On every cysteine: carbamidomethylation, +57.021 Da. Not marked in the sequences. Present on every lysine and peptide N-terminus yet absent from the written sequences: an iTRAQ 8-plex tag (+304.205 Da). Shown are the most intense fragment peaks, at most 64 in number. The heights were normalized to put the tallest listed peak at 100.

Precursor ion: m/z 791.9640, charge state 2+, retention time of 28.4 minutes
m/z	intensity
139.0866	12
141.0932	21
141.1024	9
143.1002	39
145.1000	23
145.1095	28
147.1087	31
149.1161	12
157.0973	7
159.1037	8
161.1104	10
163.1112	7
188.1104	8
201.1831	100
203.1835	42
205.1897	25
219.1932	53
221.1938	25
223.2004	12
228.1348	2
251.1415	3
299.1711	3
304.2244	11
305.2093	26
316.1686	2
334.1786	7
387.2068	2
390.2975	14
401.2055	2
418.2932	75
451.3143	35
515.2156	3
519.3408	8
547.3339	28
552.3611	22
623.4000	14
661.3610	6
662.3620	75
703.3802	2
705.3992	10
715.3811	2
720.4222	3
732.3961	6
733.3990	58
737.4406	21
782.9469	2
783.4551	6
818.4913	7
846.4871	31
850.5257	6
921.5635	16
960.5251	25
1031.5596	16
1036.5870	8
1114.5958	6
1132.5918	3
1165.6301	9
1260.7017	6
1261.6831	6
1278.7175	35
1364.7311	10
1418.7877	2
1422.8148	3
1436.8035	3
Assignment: IEDALNATK
Probability correct: 50%
Other contenders: LEDAINATK, probability 50%
Mass alone cannot separate the I and L versions.
Precursor neutral mass: 1581.913 Da
Peak identities under the best match: 451.31 [y1]; 552.36 [y2]; 623.40 [y3]; 737.44 [y4]; 850.53 [y5]; 921.56 [y6]; 1036.59 [y7]; 1165.63 [y8]; 418.29 [b1]; 547.33 [b2]; 662.36 [b3]; 733.40 [b4]; 846.49 [b5]; 960.53 [b6]; 1031.56 [b7]; 720.42 [y4-NH3]; 715.38 [b4-H2O]; 1114.60 [b8-H2O]; 390.30 [a1]; 519.34 [a2]; 705.40 [a4]; 818.49 [a5]; 783.46 [prec-NH3 2+]; 228.13 [LN internal]; 299.17 [ALN internal]; 305.21 [whole tag]

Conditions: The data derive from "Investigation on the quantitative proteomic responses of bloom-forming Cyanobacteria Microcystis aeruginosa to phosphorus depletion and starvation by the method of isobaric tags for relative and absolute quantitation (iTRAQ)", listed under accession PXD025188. The sample was prepared from Microcystis aeruginosa. The sample: strain: FACHB-905; material: cells; medium: BG-11 with varied phosphorus; time: 7 days; mixed conditions: phosphorus 5.4 mg/L (2 replicates), 0.054 mg/L (3 replicates), 0 mg/L (3 replicates); fraction: SCX fraction 7. Proteins were proteolysed with trypsin. Fragmentation: HCD; instrument: Q Exactive HF.